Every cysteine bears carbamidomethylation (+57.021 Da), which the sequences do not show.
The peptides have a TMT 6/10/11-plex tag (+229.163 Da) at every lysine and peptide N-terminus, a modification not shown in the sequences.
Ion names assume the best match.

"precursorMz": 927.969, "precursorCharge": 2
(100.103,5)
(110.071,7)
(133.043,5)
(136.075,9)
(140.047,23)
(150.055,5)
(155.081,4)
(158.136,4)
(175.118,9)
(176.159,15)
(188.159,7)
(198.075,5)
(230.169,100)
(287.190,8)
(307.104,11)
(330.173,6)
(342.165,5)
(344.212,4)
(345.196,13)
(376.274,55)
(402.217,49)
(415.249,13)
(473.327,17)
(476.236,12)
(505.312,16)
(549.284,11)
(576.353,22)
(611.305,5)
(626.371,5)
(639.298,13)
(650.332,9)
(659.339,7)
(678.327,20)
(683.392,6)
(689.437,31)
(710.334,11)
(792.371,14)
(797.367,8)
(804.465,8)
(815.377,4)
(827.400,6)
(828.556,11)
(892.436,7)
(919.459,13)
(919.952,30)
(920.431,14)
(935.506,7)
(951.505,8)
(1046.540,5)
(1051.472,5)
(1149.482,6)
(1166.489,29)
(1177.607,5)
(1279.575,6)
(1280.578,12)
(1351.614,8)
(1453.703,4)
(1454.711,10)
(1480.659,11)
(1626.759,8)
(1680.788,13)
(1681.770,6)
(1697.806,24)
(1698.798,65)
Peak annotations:
tag ion: 230.17
b1: 287.19
y1: 376.27
b2: 402.22
y2: 505.31
b3: 549.28
y3: 576.35
a4: 650.33
b4: 678.33
y4: 689.44
b5: 792.37
y5: 804.47
a6: 892.44
p-NH3 2+: 919.46
b6: 920.43
y6: 935.51
y7-NH3: 1046.54
b7: 1051.47
b8: 1166.49
y8: 1177.61
b9: 1279.58
y10: 1453.70
Proposed sequence: GDFENQMDIAEK (secure, 99%)
Explained intensity: 49%
Bonds covered: 11 of 11
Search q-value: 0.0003
Protein match: RBR-type E3 ubiquitin transferase (NEMVEDRAFT_v1g228186, A7RK36)
Neutral mass: 1853.923 Da
Stretches of unproven order: none

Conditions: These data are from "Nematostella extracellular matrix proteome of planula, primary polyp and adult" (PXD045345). The specimen is from Nematostella vectensis. Enzyme: trypsin. MS used: Q Exactive.